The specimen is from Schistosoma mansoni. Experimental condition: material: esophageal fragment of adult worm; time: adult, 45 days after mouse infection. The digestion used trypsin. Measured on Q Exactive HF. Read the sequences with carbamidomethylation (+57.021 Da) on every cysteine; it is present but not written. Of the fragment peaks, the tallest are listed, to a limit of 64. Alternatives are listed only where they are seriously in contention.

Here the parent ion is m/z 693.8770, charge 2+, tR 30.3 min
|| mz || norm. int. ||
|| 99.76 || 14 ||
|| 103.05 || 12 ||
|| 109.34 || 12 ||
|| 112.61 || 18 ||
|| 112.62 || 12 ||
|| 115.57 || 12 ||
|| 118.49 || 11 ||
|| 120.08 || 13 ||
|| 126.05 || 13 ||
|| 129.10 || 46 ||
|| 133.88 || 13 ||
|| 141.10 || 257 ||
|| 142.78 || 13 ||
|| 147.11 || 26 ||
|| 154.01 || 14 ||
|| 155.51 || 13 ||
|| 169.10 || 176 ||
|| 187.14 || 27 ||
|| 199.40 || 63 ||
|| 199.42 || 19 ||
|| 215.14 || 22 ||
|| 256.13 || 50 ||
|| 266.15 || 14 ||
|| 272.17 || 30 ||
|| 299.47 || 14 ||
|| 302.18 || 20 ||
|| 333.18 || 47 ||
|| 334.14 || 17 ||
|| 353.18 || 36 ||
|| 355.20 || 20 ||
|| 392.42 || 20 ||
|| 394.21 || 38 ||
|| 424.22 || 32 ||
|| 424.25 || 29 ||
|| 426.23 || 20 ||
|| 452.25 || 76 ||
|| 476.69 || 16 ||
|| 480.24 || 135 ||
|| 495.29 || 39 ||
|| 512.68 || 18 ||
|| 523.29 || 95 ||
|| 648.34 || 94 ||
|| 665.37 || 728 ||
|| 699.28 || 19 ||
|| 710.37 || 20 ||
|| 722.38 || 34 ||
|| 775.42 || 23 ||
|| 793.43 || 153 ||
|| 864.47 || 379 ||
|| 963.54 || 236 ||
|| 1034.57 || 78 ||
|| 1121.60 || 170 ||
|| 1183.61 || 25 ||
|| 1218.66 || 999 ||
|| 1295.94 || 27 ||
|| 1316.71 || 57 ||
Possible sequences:
  APPSAVAQPPAQPR | 0.99
Mods: none | Molecular formula: C61H99N19O18 | Bonds covered: 8 of 13 | Protein match: CHCH domain-containing protein (G4VB03) | Organism: Schistosoma mansoni | Observed mass: 1385.739 Da | Residues whose order the peaks leave open: A1-P2, P9-Q12, P13-R14
Fragment assignments: a2 = 141.10; b2 = 169.10; int. PSA = 256.13; b3 = 266.15; y2 = 272.17; b4 = 353.18; int. PSAV = 355.20; int. AQPP = 394.21; b5 = 424.22; int. PSAVA = 426.23; int. PPSAV = 452.25; a6 = 495.29; b6 = 523.29; y6-17 = 648.34; y6 = 665.37; b8 = 722.38; y7 = 793.43; y8 = 864.47; y9 = 963.54; y10 = 1034.57; y11 = 1121.60; y12 = 1218.66